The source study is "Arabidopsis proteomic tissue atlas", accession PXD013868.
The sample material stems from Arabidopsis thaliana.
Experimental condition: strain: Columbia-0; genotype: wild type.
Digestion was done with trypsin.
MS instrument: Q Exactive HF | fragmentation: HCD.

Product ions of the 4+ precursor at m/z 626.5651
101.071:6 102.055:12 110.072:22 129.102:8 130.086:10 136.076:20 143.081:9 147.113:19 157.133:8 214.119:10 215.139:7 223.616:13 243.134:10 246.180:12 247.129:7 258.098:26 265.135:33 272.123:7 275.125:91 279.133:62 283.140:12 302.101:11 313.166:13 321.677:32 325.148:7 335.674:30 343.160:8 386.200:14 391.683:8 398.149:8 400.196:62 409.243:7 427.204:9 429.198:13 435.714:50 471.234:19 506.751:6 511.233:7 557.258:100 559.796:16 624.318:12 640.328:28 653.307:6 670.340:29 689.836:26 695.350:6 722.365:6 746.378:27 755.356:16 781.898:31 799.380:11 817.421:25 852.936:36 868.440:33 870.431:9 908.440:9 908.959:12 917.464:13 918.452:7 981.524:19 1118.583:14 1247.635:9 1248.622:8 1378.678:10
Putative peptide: HHPGQIEAAAIMEHILDGSSYVK (0.99)
Modified residues: none; Monoisotopic mass: 2502.2325 Da; Cleavages seen: 18 of 22; Measured neutral mass: 2502.231 Da; Residues the ladder does not order: P3-G4, G18-S20
Peak labels:
101.071 6 imm. Q
102.055 12 imm. E
110.072 22 imm. H
129.102 8 y1-H2O
130.086 10 y1-NH3
136.076 20 imm. Y
143.081 9 internal AA
147.113 19 y1
157.133 8 none
214.119 10 internal AAA
215.139 7 internal IE-CO
223.616 13 none
243.134 10 internal IE
246.180 12 y2
247.129 7 a2
258.098 26 none
265.135 33 none
272.123 7 internal EAA
275.125 91 b2
279.133 62 b5++
283.140 12 internal PGQ
302.101 11 none
313.166 13 none
321.677 32 none
325.148 7 none
335.674 30 b6++
343.160 8 internal EAAA
386.200 14 none
391.683 8 b7-NH3++
398.149 8 internal MEH
400.196 62 b7++
409.243 7 y3
427.204 9 b8-NH3++
429.198 13 b4
435.714 50 b8++
471.234 19 b9++
506.751 6 b10++
511.233 7 internal IMEH
557.258 100 b5
559.796 16 y10++
624.318 12 y11++
640.328 28 y6
653.307 6 none
670.340 29 b6
689.836 26 y12++
695.350 6 none
722.365 6 none
746.378 27 y13++
755.356 16 y7
781.898 31 y14++
799.380 11 b7
817.421 25 y15++
852.936 36 y16++
868.440 33 y8
870.431 9 none
908.440 9 none
908.959 12 none
917.464 13 y17++
918.452 7 none
981.524 19 y9
1118.583 14 y10
1247.635 9 y11
1248.622 8 none
1378.678 10 y12